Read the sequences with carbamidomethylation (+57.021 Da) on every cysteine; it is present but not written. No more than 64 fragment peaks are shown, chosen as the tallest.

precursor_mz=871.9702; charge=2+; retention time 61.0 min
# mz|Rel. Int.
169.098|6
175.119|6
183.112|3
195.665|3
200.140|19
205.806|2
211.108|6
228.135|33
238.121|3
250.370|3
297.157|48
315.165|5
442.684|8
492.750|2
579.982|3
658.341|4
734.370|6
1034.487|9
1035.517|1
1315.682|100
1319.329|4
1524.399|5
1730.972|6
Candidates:
#1 NLSIPAISNVTEESIR (high, 90%)
PTMs: none; Molecular formula: C74H127N21O27; Theoretical neutral mass: 1741.9210 Da; Mass error: +2.8 ppm; Explained intensity: 82%; Backbone bonds with an ion: 5 of 15; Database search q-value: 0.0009; Source protein: V-type ATP synthase subunit I (HMPREF9195_00226, A0AA87TFG3); Location: 451-466
Peak annotations: y1 (175.12) | y6 (734.37) | y12 (1315.68) | y12++ (658.34) | b2 (228.14) | b3 (315.17) | b2-NH3 (211.11) | b3-H2O (297.16) | a2 (200.14) | PA internal (169.10)

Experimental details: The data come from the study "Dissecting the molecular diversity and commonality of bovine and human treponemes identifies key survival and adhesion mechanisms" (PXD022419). Sample conditions: material: cell pellet. Proteins were proteolysed with trypsin. Acquisition was done on Q Exactive.